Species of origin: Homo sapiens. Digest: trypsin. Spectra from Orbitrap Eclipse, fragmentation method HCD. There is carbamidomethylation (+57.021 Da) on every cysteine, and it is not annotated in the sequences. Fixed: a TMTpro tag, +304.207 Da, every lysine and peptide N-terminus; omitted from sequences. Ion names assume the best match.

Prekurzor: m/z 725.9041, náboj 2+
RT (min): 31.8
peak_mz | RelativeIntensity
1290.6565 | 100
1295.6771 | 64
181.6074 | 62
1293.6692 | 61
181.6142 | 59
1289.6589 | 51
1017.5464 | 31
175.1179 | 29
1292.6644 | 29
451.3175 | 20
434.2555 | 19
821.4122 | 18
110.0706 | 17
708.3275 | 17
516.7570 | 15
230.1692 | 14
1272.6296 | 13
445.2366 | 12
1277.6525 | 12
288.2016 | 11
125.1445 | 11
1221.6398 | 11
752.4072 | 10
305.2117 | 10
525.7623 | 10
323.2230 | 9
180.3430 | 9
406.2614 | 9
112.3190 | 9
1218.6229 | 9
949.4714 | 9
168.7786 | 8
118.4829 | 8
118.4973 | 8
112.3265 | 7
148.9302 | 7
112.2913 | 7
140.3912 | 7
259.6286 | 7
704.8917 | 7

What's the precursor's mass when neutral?
Applying (m/z − 1.00728) × 2 yields 1449.794 Da.

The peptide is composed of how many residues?
Residues: 10.

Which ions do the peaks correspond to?
y1+ 175.1179 | y2+ 288.2016 | y9+ 1017.5464 | b1+ 434.2555 | b4+ 708.3275 | b5+ 821.4122 | b6+ 949.4714 | a1+ 406.2614 | tag ion 305.2117

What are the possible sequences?
ECGGLQTLLR
Confidence: near certain, 99%

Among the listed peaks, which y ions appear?
y1, y2 and y9.

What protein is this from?
Probable tRNA (uracil-O(2)-)-methyltransferase (TRMT44, Q8IYL2), residues 665 to 674.

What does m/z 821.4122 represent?
The peak at m/z 821.4122 is assigned to b5+, which represents the first 5 residues (ECGGL), charge 1+.